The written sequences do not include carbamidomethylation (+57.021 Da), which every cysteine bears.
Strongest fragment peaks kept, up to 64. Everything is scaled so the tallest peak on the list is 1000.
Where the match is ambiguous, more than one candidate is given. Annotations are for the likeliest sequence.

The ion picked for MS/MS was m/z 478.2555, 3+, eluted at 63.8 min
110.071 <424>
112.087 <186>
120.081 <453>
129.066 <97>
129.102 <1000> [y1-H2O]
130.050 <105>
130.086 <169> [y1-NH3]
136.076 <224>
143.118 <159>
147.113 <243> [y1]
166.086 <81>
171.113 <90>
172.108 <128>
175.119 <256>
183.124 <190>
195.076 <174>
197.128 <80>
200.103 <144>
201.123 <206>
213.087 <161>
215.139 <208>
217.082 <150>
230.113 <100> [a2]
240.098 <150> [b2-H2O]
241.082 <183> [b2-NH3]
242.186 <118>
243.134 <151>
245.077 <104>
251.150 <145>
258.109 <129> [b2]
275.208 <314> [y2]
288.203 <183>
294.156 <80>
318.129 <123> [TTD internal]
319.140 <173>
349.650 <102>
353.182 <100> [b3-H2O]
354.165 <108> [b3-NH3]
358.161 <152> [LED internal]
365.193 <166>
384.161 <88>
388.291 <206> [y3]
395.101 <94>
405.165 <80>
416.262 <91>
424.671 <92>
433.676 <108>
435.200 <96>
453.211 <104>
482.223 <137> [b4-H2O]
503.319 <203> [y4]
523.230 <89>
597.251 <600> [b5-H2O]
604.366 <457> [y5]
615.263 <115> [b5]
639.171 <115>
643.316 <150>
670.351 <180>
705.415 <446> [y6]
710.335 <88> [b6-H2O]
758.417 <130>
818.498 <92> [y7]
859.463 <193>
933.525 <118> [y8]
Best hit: QELEDLTTDIKK
Match confidence: 0.99
Modifications: none | Formula: C61H105N15O24 | Calculated monoisotopic mass: 1431.7457 Da | Precursor mass error: -0.7 ppm | Share of listed intensity explained: 45% | Cleavages seen: 9 of 11 | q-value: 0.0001 | From protein: Syntaxin-1B (STX1B, P61267) | Position in protein: 72-83 | Organism: Bos taurus | Precursor neutral mass: 1431.745 Da

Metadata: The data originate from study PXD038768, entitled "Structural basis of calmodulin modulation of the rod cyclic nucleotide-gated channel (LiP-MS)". The origin of the sample is Bos taurus. The sample was digested using trypsin. The mass spectrometer used was Orbitrap Exploris 480, with HCD as the fragmentation method.